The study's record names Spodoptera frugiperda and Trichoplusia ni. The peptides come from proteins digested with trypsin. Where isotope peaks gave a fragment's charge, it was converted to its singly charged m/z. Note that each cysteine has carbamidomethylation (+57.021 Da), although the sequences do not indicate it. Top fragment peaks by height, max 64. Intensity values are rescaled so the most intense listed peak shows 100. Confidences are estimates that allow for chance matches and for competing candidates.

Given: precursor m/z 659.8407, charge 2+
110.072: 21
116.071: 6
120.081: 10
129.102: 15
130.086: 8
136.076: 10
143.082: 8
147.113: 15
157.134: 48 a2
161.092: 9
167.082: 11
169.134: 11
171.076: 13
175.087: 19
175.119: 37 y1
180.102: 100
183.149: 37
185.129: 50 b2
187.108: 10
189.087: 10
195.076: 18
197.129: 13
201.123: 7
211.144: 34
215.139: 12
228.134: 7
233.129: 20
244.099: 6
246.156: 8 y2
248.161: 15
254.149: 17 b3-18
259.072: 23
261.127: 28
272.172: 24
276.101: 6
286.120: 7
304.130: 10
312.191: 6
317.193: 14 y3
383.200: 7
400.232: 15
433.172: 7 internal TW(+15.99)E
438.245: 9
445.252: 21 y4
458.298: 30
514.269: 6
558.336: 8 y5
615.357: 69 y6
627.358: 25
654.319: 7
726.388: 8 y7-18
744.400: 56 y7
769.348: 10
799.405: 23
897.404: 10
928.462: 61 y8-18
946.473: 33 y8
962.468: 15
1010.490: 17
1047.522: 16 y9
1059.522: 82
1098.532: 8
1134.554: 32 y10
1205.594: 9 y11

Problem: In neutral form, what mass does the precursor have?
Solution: 1317.667 Da = 2 × (m/z − 1.00728).

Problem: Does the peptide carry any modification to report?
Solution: Yes, modified as follows: oxidation on W5.

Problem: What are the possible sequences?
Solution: LASTW(+15.99)EGIQAAR 90%